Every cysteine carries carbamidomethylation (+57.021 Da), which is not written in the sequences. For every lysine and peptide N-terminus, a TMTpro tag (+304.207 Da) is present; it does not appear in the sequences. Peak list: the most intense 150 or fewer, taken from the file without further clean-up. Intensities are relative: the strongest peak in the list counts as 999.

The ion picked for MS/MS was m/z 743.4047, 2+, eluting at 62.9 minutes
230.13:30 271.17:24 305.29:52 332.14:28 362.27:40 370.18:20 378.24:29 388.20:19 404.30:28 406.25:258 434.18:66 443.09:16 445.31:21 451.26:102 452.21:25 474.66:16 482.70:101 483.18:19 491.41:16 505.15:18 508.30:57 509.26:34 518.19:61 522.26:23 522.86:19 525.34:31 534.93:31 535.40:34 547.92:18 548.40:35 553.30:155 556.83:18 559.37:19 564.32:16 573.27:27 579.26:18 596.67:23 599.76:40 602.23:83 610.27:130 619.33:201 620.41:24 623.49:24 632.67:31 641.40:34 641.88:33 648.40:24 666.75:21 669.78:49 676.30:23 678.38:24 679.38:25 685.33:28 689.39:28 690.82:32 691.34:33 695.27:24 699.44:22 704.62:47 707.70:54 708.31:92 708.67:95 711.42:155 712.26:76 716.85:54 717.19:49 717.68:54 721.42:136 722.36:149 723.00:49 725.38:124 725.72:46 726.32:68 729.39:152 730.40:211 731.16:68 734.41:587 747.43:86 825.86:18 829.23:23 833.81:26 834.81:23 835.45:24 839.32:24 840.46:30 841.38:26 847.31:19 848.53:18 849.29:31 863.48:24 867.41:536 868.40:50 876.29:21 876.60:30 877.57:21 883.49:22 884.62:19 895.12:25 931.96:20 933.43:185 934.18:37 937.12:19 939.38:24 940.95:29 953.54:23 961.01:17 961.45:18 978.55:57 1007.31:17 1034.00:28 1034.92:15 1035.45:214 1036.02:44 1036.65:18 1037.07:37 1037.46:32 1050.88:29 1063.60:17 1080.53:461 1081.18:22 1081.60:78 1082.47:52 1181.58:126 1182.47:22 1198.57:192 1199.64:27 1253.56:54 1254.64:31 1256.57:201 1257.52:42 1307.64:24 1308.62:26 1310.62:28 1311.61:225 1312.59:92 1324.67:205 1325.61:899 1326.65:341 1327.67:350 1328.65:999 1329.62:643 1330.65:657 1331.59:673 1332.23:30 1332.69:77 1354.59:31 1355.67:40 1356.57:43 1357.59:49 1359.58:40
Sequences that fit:
  TFGEQPAYLR | near certain
PTMs: only the fixed ones | Explained intensity: 35% | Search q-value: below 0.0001 | Observed mass: 1484.795 Da
Annotation: y3 451.26 | y4 522.26 | y5 619.33 | y6 747.43 | y8 933.43 | y9 1080.53 | b1 406.25 | b2 553.30 | b3 610.27 | b5 867.41 | b7 1035.45 | b8 1198.57 | b9 1311.61 | y2-NH3 271.17 | y3-NH3 434.18 | y5-NH3 602.23 | y6-H2O 729.39 | y6-NH3 730.40 | b4-H2O 721.42 | b4-NH3 722.36 | b8-NH3 1181.58 | a1 378.24 | a2 525.34 | a4 711.42 | p-H2O^2+ 734.41 | y3 13C 452.21 | y5 13C 620.41 | b5 13C 868.40 | b8-NH3 13C 1182.47 | b8 13C 1199.64 | b9 13C 1312.59

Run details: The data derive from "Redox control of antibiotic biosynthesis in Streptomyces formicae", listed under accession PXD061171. The sample was prepared from Streptomyces formicae. Conditions of this sample: material: whole-cell biomass; medium: SFM agar; time: 5 days growth. Digestion protease: trypsin. Spectra were recorded on Orbitrap Eclipse using CID fragmentation. Fragment m/z values are accurate only to about 0.5.